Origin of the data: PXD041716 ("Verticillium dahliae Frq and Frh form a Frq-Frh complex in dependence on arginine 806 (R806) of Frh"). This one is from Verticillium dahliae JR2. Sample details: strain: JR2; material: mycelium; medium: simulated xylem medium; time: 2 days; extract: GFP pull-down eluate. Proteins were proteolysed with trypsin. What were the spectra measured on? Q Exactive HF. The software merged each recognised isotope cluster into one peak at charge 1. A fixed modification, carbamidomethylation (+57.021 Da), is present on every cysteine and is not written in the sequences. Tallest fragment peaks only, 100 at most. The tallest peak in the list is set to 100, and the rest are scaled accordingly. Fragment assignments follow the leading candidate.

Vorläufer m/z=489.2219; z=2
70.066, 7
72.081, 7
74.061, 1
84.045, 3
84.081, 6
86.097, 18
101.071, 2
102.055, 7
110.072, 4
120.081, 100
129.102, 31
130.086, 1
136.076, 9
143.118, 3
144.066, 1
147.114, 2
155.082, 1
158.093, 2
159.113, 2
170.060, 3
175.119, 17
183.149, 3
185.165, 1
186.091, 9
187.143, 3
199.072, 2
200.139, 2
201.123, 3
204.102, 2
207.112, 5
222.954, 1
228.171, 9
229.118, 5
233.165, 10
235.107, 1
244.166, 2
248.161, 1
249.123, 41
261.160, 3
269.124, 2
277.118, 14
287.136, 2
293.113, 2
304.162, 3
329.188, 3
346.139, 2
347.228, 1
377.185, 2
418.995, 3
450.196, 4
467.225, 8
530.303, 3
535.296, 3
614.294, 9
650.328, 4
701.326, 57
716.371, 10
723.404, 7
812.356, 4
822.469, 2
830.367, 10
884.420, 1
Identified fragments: 175.119 y1 +R, 304.162 y2 +E, 467.225 y3 +Y, 614.294 y4 +F, 701.326 y5 +S, 830.367 y6 +E, 277.118 b2 +FE, 158.093 y1-NH3, 287.136 y2-NH3, 450.196 y3-NH3, 812.356 y6-H2O, 346.139 b3-H2O, 249.123 a2, 207.112 SF-CO internal, 235.107 SF internal, 293.113 YE internal, 84.045 imm E-H2O, 102.055 imm E, 120.081 imm F, 136.076 imm Y
Best candidate: FESFYER, 99%
Theoretical neutral mass: 976.4290 Da
Precursor error: +0.2 ppm
Bond coverage: 6 of 6
Order taken from the database: none